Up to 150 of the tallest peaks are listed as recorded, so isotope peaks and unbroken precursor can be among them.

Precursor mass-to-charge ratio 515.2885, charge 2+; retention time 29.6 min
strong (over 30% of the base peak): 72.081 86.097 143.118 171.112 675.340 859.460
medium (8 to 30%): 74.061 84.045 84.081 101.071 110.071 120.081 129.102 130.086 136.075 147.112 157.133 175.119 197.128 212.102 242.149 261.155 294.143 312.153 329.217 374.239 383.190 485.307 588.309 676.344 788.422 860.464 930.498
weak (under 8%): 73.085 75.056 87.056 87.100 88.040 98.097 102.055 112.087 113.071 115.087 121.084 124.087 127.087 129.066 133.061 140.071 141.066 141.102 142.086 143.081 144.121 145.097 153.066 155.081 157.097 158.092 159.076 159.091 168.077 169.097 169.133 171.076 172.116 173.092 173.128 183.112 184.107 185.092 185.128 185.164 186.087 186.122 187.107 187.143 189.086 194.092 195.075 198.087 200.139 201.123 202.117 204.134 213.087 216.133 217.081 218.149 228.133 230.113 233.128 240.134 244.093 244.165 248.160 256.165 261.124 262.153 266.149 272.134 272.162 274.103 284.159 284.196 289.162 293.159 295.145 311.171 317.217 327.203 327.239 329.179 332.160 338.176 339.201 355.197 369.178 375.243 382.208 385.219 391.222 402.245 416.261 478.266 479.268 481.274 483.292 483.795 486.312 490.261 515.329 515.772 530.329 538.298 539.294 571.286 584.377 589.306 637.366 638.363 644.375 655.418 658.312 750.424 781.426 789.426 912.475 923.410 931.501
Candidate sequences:
1. VAALSE(cam)LNR, probability 0.75
2. other, probability 0.25
Marked peaks:
72.08	imm V
73.09	imm V+i
86.10	imm L/I
87.06	imm N
87.10	imm L/I+i
112.09	imm R-NH3
115.09	int AA-CO
143.08	int AA
143.12	a2
144.12	a2+i
157.13	int AL-CO
158.09	y1-NH3
171.11	b2
172.12	b2+i
173.13	int LS-CO
175.12	y1
183.11	int LS-H2O
185.13	int AL
200.14	int LN-CO
201.12	int LS
228.13	int LN
242.15	b3
256.17	int AAL
272.13	y2-NH3
272.16	int ALS
274.10	int SE(cam)
289.16	y2
338.18	y5(2+)
385.22	y3-NH3
402.25	y3
571.29	y4-NH3
588.31	y4
658.31	y5-NH3
675.34	y5
676.34	y5+i
788.42	y6
789.43	y6+i
859.46	y7
860.46	y7+i
930.50	y8
931.50	y8+i

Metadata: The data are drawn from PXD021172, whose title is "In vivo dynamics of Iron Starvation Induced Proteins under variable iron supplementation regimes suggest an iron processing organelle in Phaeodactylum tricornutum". The sample was obtained from Phaeodactylum tricornutum. Sample details: material: cells. Cleaved with trypsin. Which instrument? Q Exactive Plus.